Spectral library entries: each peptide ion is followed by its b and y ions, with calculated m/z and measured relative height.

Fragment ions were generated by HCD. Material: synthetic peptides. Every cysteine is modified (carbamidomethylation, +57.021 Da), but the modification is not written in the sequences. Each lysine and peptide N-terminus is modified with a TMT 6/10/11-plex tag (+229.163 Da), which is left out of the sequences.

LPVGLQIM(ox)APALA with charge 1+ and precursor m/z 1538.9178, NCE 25
(343.254, 140) = b1
(371.229, 80) = y4
(539.375, 140) = b3
(709.481, 170) = b5
(837.540, 320) = b6
(950.624, 509) = b7
(1000.550, 70) = y10
(1097.659, 410) = b8
(1168.696, 999) = b9
(1196.671, 529) = y12
(1336.786, 150) = b11
(1449.870, 420) = b12

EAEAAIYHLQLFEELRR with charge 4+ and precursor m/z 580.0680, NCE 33
(175.119, 110) = y1
(222.656, 170) = y3^2
(287.177, 80) = y4^2
(425.233, 20) = y6^2
(430.250, 30) = b2
(447.586, 410) = y10^3
(481.775, 50) = y7^2
(501.940, 350) = y11^3
(539.635, 100) = y12^3
(545.804, 320) = y8^2
(557.790, 160) = b8^2
(559.292, 240) = b3
(563.314, 90) = y13^3
(573.347, 50) = y4
(586.993, 70) = y14^3
(602.346, 799) = y9^2
(614.332, 60) = b9^2
(630.330, 380) = b4
(670.875, 999) = y10^2
(678.361, 110) = b10^2
(701.367, 759) = b5
(715.051, 40) = b16^3
(734.904, 80) = b11^2
(752.407, 939) = y11^2
(808.949, 210) = y12^2
(814.451, 390) = b6
(844.468, 110) = y13^2
(872.959, 20) = b13^2
(879.986, 30) = y14^2
(944.507, 20) = y15^2
(977.514, 140) = b7

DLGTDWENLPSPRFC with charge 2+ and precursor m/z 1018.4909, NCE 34
(179.048, 60) = y1
(326.117, 130) = y2
(345.197, 999) = b1
(458.281, 260) = b2
(482.218, 20) = y3
(515.303, 170) = b3
(579.271, 210) = y4
(616.350, 120) = b4
(666.303, 50) = y5
(731.377, 989) = b5
(763.356, 430) = y6
(855.936, 120) = b13^2
(876.440, 140) = y7
(917.457, 120) = b6
(929.470, 60) = b14^2
(990.483, 210) = y8
(1046.499, 170) = b7
(1119.525, 80) = y9
(1160.542, 280) = b8
(1273.626, 150) = b9
(1305.604, 470) = y10
(1420.631, 50) = y11
(1457.711, 20) = b11
(1521.679, 20) = y12
(1578.701, 100) = y13
(1691.785, 120) = y14

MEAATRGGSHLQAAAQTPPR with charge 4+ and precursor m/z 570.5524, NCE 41
(175.119, 110) = y1
(185.116, 20) = y3^2
(272.172, 80) = y2
(361.211, 20) = b1
(369.224, 260) = y3
(409.875, 160) = b10^3
(447.570, 40) = b11^3
(470.272, 150) = y4
(490.253, 250) = b2
(502.263, 60) = b8^2
(513.935, 80) = b13^3
(545.779, 460) = b9^2
(561.290, 50) = b3
(598.331, 130) = y5
(614.309, 999) = b10^2
(632.328, 20) = b4
(669.368, 200) = y6
(670.851, 300) = b11^2
(734.880, 100) = b12^2
(740.405, 170) = y7
(770.399, 60) = b13^2
(805.917, 50) = b14^2
(811.442, 280) = y8
(841.436, 30) = b15^2
(939.501, 100) = y9

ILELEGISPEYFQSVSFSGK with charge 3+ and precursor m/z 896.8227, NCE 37
(343.254, 290) = b1
(376.276, 579) = y1
(433.297, 569) = y2
(456.338, 210) = b2
(520.329, 739) = y3
(585.381, 280) = b3
(667.398, 589) = y4
(698.465, 200) = b4
(754.430, 999) = y5
(827.508, 460) = b5
(853.498, 270) = y6
(884.529, 709) = b6
(940.530, 370) = y7
(997.613, 799) = b7
(1068.589, 130) = y8
(1084.645, 879) = b8
(1215.657, 70) = y9
(1310.740, 210) = b10
(1473.804, 110) = b11

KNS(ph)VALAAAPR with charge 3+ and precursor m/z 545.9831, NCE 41
(175.119, 999) = y1
(272.172, 180) = y2
(294.218, 160) = b1^2
(343.209, 50) = y3
(351.239, 220) = b2^2
(414.246, 150) = y4
(485.283, 280) = y5
(519.791, 120) = b5^2
(576.333, 120) = b6^2
(611.852, 110) = b7^2
(669.404, 310) = y7
(768.473, 170) = y8

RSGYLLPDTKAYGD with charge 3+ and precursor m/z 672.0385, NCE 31
(134.045, 20) = y1
(191.066, 50) = y2
(193.639, 20) = b1^2
(265.666, 20) = b3^2
(347.198, 120) = b4^2
(354.130, 70) = y3
(386.271, 20) = b1
(403.740, 519) = b5^2
(460.282, 999) = b6^2
(508.808, 60) = b7^2
(530.325, 60) = b3
(548.280, 410) = y8^2
(566.322, 490) = b8^2
(604.822, 40) = y9^2
(616.845, 70) = b9^2
(661.364, 60) = y10^2
(693.388, 80) = b4
(782.425, 90) = y5
(795.474, 140) = b10^2
(806.472, 260) = b5
(830.993, 120) = b11^2
(883.472, 220) = y6
(912.525, 50) = b12^2
(919.556, 250) = b6
(998.499, 80) = y7
(1095.552, 480) = y8

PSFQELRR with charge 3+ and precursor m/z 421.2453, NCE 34
(166.114, 30) = y2^2
(175.119, 779) = y1
(222.656, 999) = y3^2
(287.177, 40) = y4^2
(331.220, 40) = y2
(351.206, 40) = y5^2
(414.255, 959) = b2
(424.741, 60) = y6^2
(444.304, 80) = y3
(468.257, 60) = y7^2
(544.309, 350) = b7^2
(561.323, 350) = b3
(573.347, 70) = y4
(689.382, 130) = b4
(701.405, 30) = y5
(818.425, 190) = b5
(931.509, 30) = b6
(935.506, 20) = y7

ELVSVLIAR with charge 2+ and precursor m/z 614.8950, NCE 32
(175.119, 559) = y1
(246.156, 50) = y2
(359.213, 280) = b1
(472.297, 190) = b2
(571.365, 220) = b3
(658.425, 360) = y6
(757.466, 659) = b5
(870.577, 999) = y8
(983.634, 250) = b7
(1054.671, 220) = b8

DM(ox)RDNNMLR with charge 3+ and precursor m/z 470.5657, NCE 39
(175.119, 868) = y1
(288.203, 147) = y2
(345.197, 999) = b1
(419.243, 164) = y3
(459.732, 147) = y7^2
(492.233, 33) = b2
(496.227, 115) = b6^2
(533.250, 147) = y8^2
(561.747, 49) = b7^2
(647.329, 180) = y5
(648.334, 49) = b3
(762.356, 131) = y6
(763.361, 49) = b4

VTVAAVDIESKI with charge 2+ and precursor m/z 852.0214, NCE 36
(329.239, 999) = b1
(430.286, 839) = b2
(489.360, 230) = y2
(529.355, 719) = b3
(576.392, 599) = y3
(600.392, 729) = b4
(671.429, 689) = b5
(705.434, 350) = y4
(770.497, 470) = b6
(786.474, 390) = b11^2
(818.518, 639) = y5
(885.524, 709) = b7
(933.545, 430) = y6
(1032.614, 400) = y7
(1103.651, 420) = y8
(1127.651, 170) = b9
(1174.688, 519) = y9
(1214.683, 100) = b10
(1273.756, 100) = y10
(1374.804, 410) = y11

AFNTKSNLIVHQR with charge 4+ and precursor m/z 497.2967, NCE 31
(175.119, 239) = y1
(220.622, 87) = y3^2
(270.156, 76) = y4^2
(301.207, 22) = b1
(303.178, 98) = y2
(326.698, 22) = y5^2
(383.240, 65) = y6^2
(440.236, 348) = y3
(448.276, 76) = b2
(483.778, 65) = y8^2
(510.816, 271) = b5^2
(539.305, 739) = y4
(554.332, 163) = b6^2
(562.319, 87) = b3
(604.689, 22) = b12^3
(611.353, 999) = b7^2
(652.389, 282) = y5
(667.895, 706) = b8^2
(724.437, 195) = b9^2
(765.473, 43) = y6
(773.971, 43) = b10^2
(879.516, 33) = y7
(966.548, 43) = y8

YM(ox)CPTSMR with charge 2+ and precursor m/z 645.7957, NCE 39
(175.119, 999) = y1
(306.159, 70) = y2
(376.165, 100) = y6^2
(393.234, 699) = b1
(540.269, 90) = b2
(591.292, 310) = y5
(700.300, 140) = b3
(751.323, 120) = y6
(898.358, 60) = y7
(985.432, 40) = b6